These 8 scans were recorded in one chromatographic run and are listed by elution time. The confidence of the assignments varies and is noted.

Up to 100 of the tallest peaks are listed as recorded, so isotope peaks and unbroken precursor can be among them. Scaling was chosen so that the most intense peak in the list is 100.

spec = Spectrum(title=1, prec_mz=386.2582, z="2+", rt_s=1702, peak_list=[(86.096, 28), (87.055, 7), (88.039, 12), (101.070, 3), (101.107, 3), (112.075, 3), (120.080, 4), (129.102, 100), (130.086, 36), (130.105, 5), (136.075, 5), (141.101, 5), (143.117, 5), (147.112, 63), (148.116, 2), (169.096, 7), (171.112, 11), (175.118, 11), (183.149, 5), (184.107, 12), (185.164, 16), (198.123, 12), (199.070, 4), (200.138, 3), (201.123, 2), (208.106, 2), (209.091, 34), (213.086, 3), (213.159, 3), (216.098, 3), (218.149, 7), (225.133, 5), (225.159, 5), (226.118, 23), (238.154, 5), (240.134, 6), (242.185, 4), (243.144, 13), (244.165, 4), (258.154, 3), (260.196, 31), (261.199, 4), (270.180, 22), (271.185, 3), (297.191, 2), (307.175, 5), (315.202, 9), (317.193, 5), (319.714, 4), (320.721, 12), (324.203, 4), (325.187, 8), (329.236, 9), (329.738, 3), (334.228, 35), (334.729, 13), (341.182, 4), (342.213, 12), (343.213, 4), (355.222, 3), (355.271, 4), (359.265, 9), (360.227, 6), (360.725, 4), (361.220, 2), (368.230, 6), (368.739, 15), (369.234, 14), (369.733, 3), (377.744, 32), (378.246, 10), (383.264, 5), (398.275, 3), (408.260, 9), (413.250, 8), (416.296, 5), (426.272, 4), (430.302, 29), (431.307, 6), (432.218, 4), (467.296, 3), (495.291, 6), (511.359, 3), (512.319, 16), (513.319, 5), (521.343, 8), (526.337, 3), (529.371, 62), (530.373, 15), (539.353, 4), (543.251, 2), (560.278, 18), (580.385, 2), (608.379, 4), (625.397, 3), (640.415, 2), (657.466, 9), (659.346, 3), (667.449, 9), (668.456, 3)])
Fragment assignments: 147.112 y1 +K, 260.196 y2 +L, 359.265 y3 +V, 430.302 y4 +A, 529.371 y5 +V, 657.466 y6 +K, 329.236 y6²⁺, 243.144 b2 +NK, 342.213 b3 +V, 413.250 b4 +A, 512.319 b5 +V, 625.397 b6 +L, 129.102 y1-H2O, 130.086 y1-NH3, 242.185 y2-H2O, 320.721 y6-NH3²⁺, 225.133 b2-H2O, 226.118 b2-NH3, 324.203 b3-H2O, 325.187 b3-NH3, 198.123 b4-H2O²⁺, 495.291 b5-NH3, 608.379 b6-NH3, 87.055 a1, 377.744 prec-NH3²⁺, 143.117 internal VA-CO, 171.112 internal VA, 185.164 internal VL-CO, 213.159 internal VL, 270.180 internal VAV, 383.264 internal VAVL, 398.275 internal KVAV, 86.096 imm(L/I), 101.107 imm(K), 130.105 y1-H2O iso1, 148.116 y1 iso1, 261.199 y2 iso1, 271.185 internal VAV iso1, 329.738 y6²⁺ iso1, 343.213 b3 iso1, 378.246 prec-NH3²⁺ iso1, 431.307 y4 iso1, 513.319 b5 iso1, 530.373 y5 iso1
Candidate: NKVAVLK
Estimated confidence: confident, 99%
Also possible: nothing close
Calculated mass: 770.5014 Da | Precursor error: +0.5 ppm | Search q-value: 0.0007 | Precursor neutral mass: 770.502 Da

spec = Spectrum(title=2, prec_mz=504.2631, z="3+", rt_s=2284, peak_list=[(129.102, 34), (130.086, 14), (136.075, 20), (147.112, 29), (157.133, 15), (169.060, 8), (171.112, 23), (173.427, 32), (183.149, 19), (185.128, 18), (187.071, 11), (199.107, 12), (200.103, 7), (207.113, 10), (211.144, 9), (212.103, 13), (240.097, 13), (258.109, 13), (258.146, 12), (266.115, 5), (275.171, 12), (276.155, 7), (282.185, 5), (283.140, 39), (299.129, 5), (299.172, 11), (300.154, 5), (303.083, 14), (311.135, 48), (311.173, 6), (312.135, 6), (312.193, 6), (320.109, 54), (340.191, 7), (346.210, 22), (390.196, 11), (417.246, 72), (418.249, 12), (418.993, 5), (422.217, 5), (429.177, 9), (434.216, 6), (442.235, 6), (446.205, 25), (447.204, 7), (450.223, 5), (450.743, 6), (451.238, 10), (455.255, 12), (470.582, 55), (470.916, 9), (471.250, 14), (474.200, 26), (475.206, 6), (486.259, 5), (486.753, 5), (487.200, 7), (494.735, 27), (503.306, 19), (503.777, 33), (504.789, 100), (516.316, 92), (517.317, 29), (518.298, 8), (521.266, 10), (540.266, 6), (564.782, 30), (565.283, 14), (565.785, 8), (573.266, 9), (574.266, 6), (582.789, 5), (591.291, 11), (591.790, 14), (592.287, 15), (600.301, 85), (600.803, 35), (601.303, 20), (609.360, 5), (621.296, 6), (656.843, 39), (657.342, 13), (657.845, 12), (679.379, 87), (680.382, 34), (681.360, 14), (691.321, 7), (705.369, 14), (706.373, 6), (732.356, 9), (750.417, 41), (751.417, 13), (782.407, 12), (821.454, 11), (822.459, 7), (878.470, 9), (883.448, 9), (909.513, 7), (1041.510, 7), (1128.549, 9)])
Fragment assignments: 147.112 y1 +K, 276.155 y2 +E, 390.196 y3 +N, 518.298 y4 +K, 681.360 y5 +Y, 782.407 y6 +T, 883.448 y7 +T, 442.235 y7²⁺, 1041.510 y9 +GT, 521.266 y9²⁺, 1128.549 y10 +S, 564.782 y10²⁺, 600.301 y11²⁺ +A, 656.843 y12²⁺ +I, 705.369 y13²⁺ +P, 470.582 y13³⁺, 199.107 b2 +TP, 312.193 b3 +I, 129.102 y1-H2O, 130.086 y1-NH3, 258.146 y2-H2O, 591.291 y11-H2O²⁺, 591.790 y11-NH3²⁺, 171.112 a2, 282.185 internal PIA, 136.075 imm(Y), 470.916 y13³⁺ iso1, 471.250 y13³⁺ iso2, 565.283 y10²⁺ iso1, 565.785 y10²⁺ iso2, 592.287 y11-NH3²⁺ iso1, 600.803 y11²⁺ iso1, 601.303 y11²⁺ iso2, 657.342 y12²⁺ iso1, 657.845 y12²⁺ iso2
Candidate: TPIASGTTTYKNEK
Estimated confidence: confident, 99%
Also possible: nothing close
Calculated mass: 1509.7675 Da | Precursor error: -0.0 ppm | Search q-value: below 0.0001 | Protein: Transglutaminase domain-containing protein (ABID13_004422, A0AA41K6Y6) | Protein positions: 60-73 | Organism: Enterocloster citroniae | Precursor neutral mass: 1509.767 Da
Probably co-isolated: EGAAYVAAQK (2+), giving 187.071 b2, 258.109 b3, 275.171 y2, 346.210 y3, 417.246 y4, 516.316 y5, 679.379 y6, 750.417 y7, 821.454 y8, 878.470 y9

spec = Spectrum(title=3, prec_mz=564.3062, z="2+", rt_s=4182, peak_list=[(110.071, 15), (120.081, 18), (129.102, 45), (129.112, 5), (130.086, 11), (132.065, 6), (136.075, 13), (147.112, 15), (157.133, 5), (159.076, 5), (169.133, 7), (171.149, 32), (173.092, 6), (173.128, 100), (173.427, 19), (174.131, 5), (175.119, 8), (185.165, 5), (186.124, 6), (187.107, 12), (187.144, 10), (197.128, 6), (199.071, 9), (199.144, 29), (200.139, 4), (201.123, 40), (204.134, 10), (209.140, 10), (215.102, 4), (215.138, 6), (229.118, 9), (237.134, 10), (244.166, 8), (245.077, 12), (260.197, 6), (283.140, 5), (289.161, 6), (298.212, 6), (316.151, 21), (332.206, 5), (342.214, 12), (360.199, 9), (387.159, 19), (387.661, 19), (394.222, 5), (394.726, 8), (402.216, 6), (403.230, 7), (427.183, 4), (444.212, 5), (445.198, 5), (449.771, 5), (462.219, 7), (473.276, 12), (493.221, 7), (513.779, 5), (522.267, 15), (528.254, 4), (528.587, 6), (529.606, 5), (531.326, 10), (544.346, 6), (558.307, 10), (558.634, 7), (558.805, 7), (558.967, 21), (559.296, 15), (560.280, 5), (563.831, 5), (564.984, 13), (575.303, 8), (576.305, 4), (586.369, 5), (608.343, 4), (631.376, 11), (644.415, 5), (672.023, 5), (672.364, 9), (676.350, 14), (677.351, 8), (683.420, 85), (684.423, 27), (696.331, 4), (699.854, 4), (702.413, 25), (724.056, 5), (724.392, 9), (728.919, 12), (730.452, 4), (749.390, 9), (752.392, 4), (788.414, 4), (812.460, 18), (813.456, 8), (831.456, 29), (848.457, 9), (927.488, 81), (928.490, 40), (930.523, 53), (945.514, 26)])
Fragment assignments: 175.119 y1 +R, 289.161 y3 +GG, 360.199 y4 +A, 473.276 y5 +L, 586.369 y6 +I, 683.420 y7 +P, 342.214 y7²⁺, 812.460 y8 +E, 927.488 y9 +D, 513.779 y10²⁺ +V, 201.123 b2 +TV, 316.151 b3 +D, 445.198 b4 +E, 427.183 b4-H2O, 173.128 a2, 129.112 imm(R), 174.131 a2 iso1, 684.423 y7 iso1, 813.456 y8 iso1, 928.490 y9 iso1
Candidate: TVDEPILAGGR
Estimated confidence: confident, 99%
Also possible: nothing close
Calculated mass: 1126.5982 Da | Precursor error: -0.3 ppm | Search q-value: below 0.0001 | Protein: Histidine biosynthesis bifunctional protein HisIE (hisI, A0A3E2VHV8) | Protein positions: 71-81 | Organism: Enterocloster citroniae | Precursor neutral mass: 1126.598 Da
Probably co-isolated: VVVEASGNIIK (2+), giving 147.112 y1, 199.144 b2, 260.197 y2, 298.212 b3, 544.346 y5, 631.376 y6, 702.413 y7, 831.456 y8, 930.523 y9

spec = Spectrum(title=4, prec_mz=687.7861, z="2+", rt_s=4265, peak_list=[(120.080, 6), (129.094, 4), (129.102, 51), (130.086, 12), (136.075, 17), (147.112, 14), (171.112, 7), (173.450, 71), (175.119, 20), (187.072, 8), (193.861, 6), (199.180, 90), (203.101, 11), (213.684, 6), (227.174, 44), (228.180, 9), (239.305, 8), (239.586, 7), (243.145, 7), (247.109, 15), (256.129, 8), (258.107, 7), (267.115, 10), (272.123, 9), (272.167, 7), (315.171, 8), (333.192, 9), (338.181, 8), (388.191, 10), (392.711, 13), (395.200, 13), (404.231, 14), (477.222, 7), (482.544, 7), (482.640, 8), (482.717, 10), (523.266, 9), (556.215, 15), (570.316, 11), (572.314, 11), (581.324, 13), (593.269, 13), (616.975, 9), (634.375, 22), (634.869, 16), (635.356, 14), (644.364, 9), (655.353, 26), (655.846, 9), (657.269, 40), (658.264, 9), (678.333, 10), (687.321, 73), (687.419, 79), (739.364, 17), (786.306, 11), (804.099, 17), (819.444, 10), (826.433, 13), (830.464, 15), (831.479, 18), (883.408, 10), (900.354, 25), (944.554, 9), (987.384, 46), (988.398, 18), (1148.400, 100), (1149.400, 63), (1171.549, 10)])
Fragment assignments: 175.119 y1 +R, 338.181 y2 +Y, 395.200 y3 +G, 556.215 y4 +C[+58.0055], 657.269 y5 +T, 786.306 y6 +E, 900.354 y7 +N, 987.384 y8 +S, 1148.400 y9 +C[+58.0055], 227.174 b2 +LL, 388.191 b3 +C[+58.0055], 199.180 a2, 136.075 imm(Y), 228.180 b2 iso1, 1149.400 y9 iso1
Candidate: LLC[+58.0055]SNETC[+58.0055]GYR
Estimated confidence: probable, 90%
Also possible: nothing close
Protein: DNA topoisomerase 1 (topA, A0A3E2VGG0) | Protein positions: 679-689 | Organism: Enterocloster citroniae | Precursor neutral mass: 1373.558 Da

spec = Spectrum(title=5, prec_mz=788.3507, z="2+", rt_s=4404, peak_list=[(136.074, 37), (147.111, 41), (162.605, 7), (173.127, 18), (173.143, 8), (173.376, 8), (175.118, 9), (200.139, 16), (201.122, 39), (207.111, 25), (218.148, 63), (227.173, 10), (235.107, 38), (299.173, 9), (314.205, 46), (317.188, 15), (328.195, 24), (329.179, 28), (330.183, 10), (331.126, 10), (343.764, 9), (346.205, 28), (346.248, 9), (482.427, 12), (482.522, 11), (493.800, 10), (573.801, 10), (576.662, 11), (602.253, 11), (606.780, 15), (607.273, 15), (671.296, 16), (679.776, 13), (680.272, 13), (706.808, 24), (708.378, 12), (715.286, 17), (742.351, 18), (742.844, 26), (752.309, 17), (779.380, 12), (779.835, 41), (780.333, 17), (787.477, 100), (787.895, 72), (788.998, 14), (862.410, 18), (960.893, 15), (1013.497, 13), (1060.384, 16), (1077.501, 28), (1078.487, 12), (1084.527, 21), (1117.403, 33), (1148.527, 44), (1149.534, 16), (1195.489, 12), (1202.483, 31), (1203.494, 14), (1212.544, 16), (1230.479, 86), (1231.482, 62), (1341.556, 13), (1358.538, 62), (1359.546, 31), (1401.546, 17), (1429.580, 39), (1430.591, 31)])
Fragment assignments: 147.111 y1 +K, 218.148 y2 +A, 346.205 y3 +Q, 1212.544 y10, 606.780 y10²⁺, 671.296 y11²⁺ +E, 706.808 y12²⁺ +A, 235.107 b2 +YA, 752.309 b6, 1060.384 b8 +FC[+58.0055], 1117.403 b9 +G, 1230.479 b10 +I, 1358.538 b11 +Q, 679.776 b11²⁺, 1429.580 b12 +A, 715.286 b12²⁺, 200.139 y2-H2O, 201.122 y2-NH3, 328.195 y3-H2O, 329.179 y3-NH3, 207.111 a2, 1202.483 a10, 779.835 prec-NH3²⁺, 299.173 internal GIQ, 136.074 imm(Y), 330.183 y3-NH3 iso1, 680.272 b11²⁺ iso1, 780.333 prec-NH3²⁺ iso1, 1203.494 a10 iso1, 1231.482 b10 iso1, 1359.546 b11 iso1, 1430.591 b12 iso1
Candidate: YAEC[+58.0055]ARFC[+58.0055]GIQAK
Estimated confidence: probable, 90%
Also possible: nothing close
Precursor neutral mass: 1574.687 Da

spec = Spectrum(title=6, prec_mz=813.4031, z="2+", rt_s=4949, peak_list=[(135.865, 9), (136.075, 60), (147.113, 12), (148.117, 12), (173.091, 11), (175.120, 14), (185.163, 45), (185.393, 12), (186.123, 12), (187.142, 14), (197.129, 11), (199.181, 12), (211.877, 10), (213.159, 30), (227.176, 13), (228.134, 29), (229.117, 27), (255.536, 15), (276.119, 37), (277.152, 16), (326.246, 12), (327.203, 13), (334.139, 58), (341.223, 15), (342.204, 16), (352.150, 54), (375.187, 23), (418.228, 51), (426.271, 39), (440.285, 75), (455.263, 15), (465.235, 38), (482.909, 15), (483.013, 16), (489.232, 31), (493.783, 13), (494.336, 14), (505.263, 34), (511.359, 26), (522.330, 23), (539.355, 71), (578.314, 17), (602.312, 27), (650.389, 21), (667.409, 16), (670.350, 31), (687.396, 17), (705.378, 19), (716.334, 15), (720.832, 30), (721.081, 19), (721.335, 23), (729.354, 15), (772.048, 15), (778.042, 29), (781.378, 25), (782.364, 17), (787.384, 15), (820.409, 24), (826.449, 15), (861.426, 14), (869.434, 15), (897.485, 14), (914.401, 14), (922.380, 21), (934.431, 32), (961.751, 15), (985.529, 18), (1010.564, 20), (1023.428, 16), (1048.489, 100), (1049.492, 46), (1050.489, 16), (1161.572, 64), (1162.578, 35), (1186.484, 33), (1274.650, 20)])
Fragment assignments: 147.113 y1 +K, 418.228 y4 +PSS, 505.263 y5 +S, 705.378 y7 +SL, 820.409 y8 +D, 934.431 y9 +N, 1048.489 y10 +N, 1161.572 y11 +I, 1274.650 y12 +L, 352.150 b3 +TSY, 465.235 b4 +L, 578.314 b5 +I, 334.139 b3-H2O, 455.263 internal LINN, 136.075 imm(Y), 1049.492 y10 iso1, 1050.489 y10 iso2, 1162.578 y11 iso1
Candidate: TSYLINNDSLSPSSK
Estimated confidence: confident, 99%
Also possible: nothing close
Calculated mass: 1624.7944 Da | Precursor error: -1.7 ppm | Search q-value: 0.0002 | Protein: DNA ligase (ligA, C0D9T4) | Protein positions: 615-629 | Organism: [Clostridium] asparagiforme | Precursor neutral mass: 1624.792 Da

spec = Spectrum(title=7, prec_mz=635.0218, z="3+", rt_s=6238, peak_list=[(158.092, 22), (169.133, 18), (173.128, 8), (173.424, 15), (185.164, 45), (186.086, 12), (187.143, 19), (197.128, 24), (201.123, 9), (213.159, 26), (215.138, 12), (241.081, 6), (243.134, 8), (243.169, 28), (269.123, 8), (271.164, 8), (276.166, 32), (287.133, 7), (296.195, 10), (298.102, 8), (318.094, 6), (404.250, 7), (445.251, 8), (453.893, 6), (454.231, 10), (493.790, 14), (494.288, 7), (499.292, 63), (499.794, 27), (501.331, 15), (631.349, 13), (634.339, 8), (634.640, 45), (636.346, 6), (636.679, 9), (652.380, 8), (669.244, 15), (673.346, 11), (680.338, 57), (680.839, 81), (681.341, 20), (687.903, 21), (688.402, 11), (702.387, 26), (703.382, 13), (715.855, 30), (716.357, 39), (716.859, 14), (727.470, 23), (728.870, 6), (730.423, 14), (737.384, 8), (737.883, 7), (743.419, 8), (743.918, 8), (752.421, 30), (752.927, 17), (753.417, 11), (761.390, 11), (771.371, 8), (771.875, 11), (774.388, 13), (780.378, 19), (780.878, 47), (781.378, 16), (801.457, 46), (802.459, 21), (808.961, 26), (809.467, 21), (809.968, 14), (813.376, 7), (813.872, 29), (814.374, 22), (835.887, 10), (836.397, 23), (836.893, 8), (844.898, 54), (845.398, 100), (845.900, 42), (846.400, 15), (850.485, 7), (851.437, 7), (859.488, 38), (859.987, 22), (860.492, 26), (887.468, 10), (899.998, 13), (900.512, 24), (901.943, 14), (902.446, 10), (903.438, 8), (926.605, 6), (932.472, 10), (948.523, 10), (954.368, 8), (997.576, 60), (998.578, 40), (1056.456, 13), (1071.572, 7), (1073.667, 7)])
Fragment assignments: 404.250 y4, 727.470 y7 +PII, 926.605 y9 +AK, 1073.667 y10 +F, 652.380 y12²⁺ +TE, 687.903 y13²⁺ +A, 752.421 y14²⁺ +E, 808.961 y15²⁺ +L, 859.488 y16²⁺ +T, 186.086 b2 +NA, 287.133 b3 +T, 743.419 y14-H2O²⁺, 850.485 y16-H2O²⁺, 269.123 b3-H2O, 158.092 a2, 688.402 y13²⁺ iso1, 743.918 y14-H2O²⁺ iso1, 752.927 y14²⁺ iso1, 809.467 y15²⁺ iso1, 809.968 y15²⁺ iso2, 859.987 y16²⁺ iso1, 860.492 y16²⁺ iso2
Candidate: NATLEATEFAKPIIGISK
Estimated confidence: confident, 99%
Also possible: nothing close
Calculated mass: 1902.0462 Da | Precursor error: -1.4 ppm | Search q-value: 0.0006 | Protein: DUF5722 domain-containing protein (WMQ36_29785, A0ABV1DFK9) | Protein positions: 547-564 | Organism: Enterocloster hominis | Precursor neutral mass: 1902.044 Da

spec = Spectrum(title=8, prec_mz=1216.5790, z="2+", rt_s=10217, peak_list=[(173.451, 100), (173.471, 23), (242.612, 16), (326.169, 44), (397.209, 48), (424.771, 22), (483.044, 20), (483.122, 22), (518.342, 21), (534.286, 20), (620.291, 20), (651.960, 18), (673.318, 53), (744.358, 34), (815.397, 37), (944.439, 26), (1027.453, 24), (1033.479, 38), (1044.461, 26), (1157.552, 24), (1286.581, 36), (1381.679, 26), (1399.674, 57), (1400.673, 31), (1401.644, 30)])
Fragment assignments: 1033.479 y10, 1044.461 b10, 1157.552 b11 +I, 1286.581 b12 +E, 1399.674 b13 +I, 1381.679 b13-H2O, 326.169 internal PVE, 397.209 internal PVEA, 673.318 internal PVEAFE, 1400.673 b13 iso1
Candidate: QGEVLEGAMEIEIPVEAFEAAEA
Estimated confidence: possible, 60%
Also possible: nothing close
Precursor neutral mass: 2431.143 Da

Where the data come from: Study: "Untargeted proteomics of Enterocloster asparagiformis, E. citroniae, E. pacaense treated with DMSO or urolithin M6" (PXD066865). Study of urolithin metabolism by gut Enterocloster species. Cultures of E. asparagiformis, E. citroniae and E. pacaense were treated with urolithin M6 or DMSO vehicle, and untargeted proteomics was used to find proteins induced by the urolithin, leading to a 10-hydroxy urolithin dehydroxylase operon (uxd). The protease here was trypsin. Note that the instrument was Orbitrap Fusion.